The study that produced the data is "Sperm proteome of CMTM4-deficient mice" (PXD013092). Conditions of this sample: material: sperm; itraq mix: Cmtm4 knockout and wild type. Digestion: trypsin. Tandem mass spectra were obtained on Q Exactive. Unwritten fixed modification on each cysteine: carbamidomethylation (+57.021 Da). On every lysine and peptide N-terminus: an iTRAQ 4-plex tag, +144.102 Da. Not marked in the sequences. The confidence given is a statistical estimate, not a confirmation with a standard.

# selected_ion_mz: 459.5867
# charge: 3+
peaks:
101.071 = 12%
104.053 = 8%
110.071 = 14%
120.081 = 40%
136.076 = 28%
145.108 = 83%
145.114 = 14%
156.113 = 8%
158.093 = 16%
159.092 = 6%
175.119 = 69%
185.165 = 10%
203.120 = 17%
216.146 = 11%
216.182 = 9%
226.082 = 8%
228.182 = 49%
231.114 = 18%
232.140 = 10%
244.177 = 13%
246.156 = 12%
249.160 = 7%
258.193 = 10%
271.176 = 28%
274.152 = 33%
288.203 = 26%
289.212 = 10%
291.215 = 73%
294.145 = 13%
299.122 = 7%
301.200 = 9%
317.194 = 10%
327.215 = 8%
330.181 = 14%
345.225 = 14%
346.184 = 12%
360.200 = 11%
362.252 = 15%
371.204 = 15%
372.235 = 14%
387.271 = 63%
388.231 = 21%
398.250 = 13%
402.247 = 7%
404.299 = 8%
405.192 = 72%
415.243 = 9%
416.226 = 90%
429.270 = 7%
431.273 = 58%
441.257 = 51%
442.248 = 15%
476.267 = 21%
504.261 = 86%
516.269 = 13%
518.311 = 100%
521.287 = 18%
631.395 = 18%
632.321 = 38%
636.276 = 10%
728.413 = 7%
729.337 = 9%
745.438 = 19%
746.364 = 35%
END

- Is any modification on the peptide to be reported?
  None to report.

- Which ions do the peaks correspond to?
  - 175.119: y1 +R
- 288.203: y2 +L
- 387.271: y3 +V
- 518.311: y4 +M
- 631.395: y5 +L
- 745.438: y6 +N
- 274.152: b1 +E
- 405.192: b2 +M
- 504.261: b3 +V
- 632.321: b4 +Q
- 746.364: b5 +N
- 158.093: y1-17
- 271.176: y2-17
- 728.413: y6-17
- 729.337: b5-17
- 246.156: a1
- 476.267: a3
- 203.120: int MV-28
- 231.114: int MV
- 101.071: imm Q
- 104.053: imm M
- 145.108: cleaved tag

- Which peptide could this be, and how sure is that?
  EMVQNLMVLR
Conf.: 99%

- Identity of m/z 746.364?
  The annotation at m/z 746.364 is b5, which stands for the first 5 residues (EMVQN), charge 1+.